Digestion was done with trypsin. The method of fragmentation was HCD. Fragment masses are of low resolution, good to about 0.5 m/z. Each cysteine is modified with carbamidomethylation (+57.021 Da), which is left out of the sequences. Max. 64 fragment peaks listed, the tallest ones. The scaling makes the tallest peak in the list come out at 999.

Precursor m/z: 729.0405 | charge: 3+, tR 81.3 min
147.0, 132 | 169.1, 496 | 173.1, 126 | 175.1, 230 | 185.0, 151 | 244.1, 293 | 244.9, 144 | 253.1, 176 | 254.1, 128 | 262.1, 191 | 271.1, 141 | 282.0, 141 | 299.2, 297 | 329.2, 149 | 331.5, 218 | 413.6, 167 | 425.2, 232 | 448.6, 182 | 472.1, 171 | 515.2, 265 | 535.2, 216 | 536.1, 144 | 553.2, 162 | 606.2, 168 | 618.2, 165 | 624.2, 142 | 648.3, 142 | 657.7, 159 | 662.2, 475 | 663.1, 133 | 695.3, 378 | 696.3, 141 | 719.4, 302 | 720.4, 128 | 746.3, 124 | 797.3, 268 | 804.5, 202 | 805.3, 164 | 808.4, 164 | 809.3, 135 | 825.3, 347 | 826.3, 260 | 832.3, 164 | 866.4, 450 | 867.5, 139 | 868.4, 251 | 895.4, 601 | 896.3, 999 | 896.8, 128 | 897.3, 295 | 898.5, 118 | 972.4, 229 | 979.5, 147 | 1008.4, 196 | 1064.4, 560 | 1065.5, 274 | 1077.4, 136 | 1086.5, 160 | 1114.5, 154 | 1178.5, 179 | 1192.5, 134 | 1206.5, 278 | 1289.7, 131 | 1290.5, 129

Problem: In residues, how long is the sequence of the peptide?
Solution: Number of residues: 19.

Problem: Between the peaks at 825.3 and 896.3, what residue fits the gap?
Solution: The gap is 71.0, which matches alanine (A), residue mass 71.0.

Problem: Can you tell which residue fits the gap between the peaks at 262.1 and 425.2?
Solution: The residue mass of tyrosine (Y) is 163.1, which matches the gap of 163.1.

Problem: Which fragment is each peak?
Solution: 147.0 = y1, 244.1 = y2-H2O, 253.1 = b2-H2O, 262.1 = y2, 271.1 = b2, 331.5 = b5++, 425.2 = y3, 515.2 = b4, 535.2 = y4-H2O, 553.2 = y4, 624.2 = y5, 662.2 = b5, 663.1 = b5 M+1, 695.3 = y6, 696.3 = y6 M+1, 746.3 = b13++, 797.3 = a6, 808.4 = y7, 825.3 = b6, 895.4 = y8, 896.3 = b7, 1008.4 = y9, 1064.4 = b9, 1065.5 = b9 M+1, 1192.5 = y11, 1289.7 = y12

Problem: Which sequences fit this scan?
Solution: RNPFM(ox)YAPAILSLAAQYDK
Confidence: 99%

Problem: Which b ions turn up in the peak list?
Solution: b2, b4, b5, b6, b7, b9 and b13.

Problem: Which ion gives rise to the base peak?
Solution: The peak at m/z 896.3 belongs to b7, i.e. the first 7 residues (RNPFMYA), charge 1+.

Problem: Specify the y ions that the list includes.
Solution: y1, y2, y3, y4, y5, y6, y7, y8, y9, y11 and y12.